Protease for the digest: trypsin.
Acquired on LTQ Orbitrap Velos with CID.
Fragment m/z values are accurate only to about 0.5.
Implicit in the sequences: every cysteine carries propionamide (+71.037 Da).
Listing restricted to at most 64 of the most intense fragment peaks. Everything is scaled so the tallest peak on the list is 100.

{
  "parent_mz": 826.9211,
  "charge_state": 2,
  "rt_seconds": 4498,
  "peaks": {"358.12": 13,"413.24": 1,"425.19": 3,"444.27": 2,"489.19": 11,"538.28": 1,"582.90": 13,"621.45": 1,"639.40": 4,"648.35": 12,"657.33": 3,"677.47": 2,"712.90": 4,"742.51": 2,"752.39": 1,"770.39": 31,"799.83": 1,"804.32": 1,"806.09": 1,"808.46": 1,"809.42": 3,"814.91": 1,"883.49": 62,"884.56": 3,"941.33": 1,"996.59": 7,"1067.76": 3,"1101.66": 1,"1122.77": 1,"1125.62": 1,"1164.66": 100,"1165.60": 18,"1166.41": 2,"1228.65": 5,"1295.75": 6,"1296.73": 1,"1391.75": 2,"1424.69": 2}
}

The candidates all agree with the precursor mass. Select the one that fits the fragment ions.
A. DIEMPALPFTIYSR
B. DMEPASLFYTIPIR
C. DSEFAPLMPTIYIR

A

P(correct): 99%
Annotation: 425.19 (y3), 538.28 (y4), 883.49 (y7), 1067.76 (y9), 1164.66 (y10), 582.90 (y10(2+)), 1295.75 (y11), 648.35 (y11(2+)), 1424.69 (y12), 712.90 (y12(2+)), 358.12 (b3), 489.19 (b4), 657.33 (b6), 770.39 (b7), 1228.65 (b11), 1391.75 (b12), 752.39 (b7-18), 884.56 (y7 M+1), 1165.60 (y10 M+1), 1296.73 (y11 M+1)